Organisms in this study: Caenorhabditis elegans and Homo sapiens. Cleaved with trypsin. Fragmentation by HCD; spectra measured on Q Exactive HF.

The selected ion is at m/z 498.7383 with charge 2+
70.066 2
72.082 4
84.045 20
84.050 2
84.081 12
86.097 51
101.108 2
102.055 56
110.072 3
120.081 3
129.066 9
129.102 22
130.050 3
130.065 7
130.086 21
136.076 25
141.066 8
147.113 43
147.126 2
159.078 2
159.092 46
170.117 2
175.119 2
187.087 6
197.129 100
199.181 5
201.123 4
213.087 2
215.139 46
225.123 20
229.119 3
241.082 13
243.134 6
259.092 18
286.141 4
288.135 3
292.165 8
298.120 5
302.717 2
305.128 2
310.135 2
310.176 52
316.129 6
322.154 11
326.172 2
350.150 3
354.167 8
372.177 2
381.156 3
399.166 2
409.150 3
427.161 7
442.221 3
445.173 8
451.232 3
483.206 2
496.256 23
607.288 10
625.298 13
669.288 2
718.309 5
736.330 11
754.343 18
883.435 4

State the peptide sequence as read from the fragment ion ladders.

Since the precursor at m/z 498.7383 has charge 2+, its neutral mass is 995.462 Da.

y ions, from the C-terminus, starting at water plus a proton (19.018):
y1 147.113: +128.095 = K
y2 310.176: +163.063 = Y
y3 496.256: +186.080 = W
y4 625.298: +129.042 = E
y5 754.343: +129.045 = E
From: last y ion; to: whole peptide (MH+); difference: 242.13 = a gap that could be E + L/I, or K + N

b ladder from the N-terminus, baseline proton = 1.007:
b2 243.134: +242.127 = a gap that could be E + L/I, or K + N
b3 372.177: +129.043 = E

That gives (242.127 Da)EEWYK; these steps do not settle the rest.

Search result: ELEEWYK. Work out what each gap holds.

EL accounts for the 242.127 gap (calc. 242.127).
Whole peptide: calculated 995.460 Da, measured 995.462.

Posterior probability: 99%
Labelled peaks: {"147.113": "y1", "310.176": "y2", "496.256": "y3", "625.298": "y4", "754.343": "y5", "243.134": "b2", "372.177": "b3", "129.102": "y1-H2O", "130.086": "y1-NH3", "292.165": "y2-H2O", "607.288": "y4-H2O", "736.330": "y5-H2O", "225.123": "b2-H2O", "354.167": "b3-H2O", "483.206": "b4-H2O", "669.288": "b5-H2O", "102.055": "a1", "215.139": "a2", "241.082": "int. EE-H2O", "259.092": "int. EE", "288.135": "int. EW-CO", "298.120": "int. EW-H2O", "316.129": "int. EW", "322.154": "int. WY-CO", "350.150": "int. WY", "427.161": "int. EEW-H2O", "445.173": "int. EEW", "84.045": "imm(E-H2O)", "84.081": "imm(K-NH3)", "86.097": "imm(L/I)", "101.108": "imm(K)", "136.076": "imm(Y)", "159.092": "imm(W)"}